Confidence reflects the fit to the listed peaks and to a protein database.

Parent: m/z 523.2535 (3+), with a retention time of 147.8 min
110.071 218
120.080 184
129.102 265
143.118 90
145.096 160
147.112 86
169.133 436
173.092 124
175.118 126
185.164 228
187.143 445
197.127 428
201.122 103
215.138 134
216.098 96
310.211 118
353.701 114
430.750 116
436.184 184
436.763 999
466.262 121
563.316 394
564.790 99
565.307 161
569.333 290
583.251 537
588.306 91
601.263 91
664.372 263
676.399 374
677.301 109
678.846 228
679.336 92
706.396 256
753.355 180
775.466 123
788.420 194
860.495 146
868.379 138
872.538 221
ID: TLKPEMDGLFC(cam)EK, probability 99%
Explained intensity: 29%; Bonds covered: 6 of 12; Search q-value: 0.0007; Neutral mass: 1566.739 Da
Assignments: 147.112 (y1); 436.184 (y3); 583.251 (y4); 753.355 (y6); 868.379 (y7); 215.138 (b2); 129.102 (y1-H2O); 197.127 (b2-H2O); 187.143 (a2); 120.080 (imm F)

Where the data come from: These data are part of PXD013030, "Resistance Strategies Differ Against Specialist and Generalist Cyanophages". Sample details: organism: Synechococcus; treatment: cyanophage infection. Peptides were generated by digestion with trypsin. Which instrument and fragmentation? Q Exactive and HCD.